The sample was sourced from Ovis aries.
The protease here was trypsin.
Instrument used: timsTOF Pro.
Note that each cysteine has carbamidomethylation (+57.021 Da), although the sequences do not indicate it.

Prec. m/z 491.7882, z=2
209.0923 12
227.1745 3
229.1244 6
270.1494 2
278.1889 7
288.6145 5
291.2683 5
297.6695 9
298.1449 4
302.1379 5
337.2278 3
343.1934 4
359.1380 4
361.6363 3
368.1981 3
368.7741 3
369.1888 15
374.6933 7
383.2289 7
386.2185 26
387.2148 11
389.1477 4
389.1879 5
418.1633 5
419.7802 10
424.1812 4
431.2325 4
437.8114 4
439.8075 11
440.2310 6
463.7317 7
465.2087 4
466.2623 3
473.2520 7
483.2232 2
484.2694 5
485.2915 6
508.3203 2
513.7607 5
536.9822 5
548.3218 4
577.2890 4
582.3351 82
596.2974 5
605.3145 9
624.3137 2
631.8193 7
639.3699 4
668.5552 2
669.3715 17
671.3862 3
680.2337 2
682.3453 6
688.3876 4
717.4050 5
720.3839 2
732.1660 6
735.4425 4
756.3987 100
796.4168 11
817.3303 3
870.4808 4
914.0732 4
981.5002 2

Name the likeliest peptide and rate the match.
LLSSPVPGGR
Est. probability: 99%

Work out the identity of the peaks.
y4+	386.2185
y5+	485.2915
y6+	582.3351
y7+	669.3715
y8+	756.3987
b2+	227.1745
y4-NH3+	369.1888
b4-H2O+	383.2289

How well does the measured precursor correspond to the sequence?
Expected m/z 491.7876; deviation +1.1 ppm.

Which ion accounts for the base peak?
The signal at m/z 756.3987 corresponds to y8+, namely the last 8 residues (SSPVPGGR), charge 1+.

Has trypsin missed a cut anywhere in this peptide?
It has none.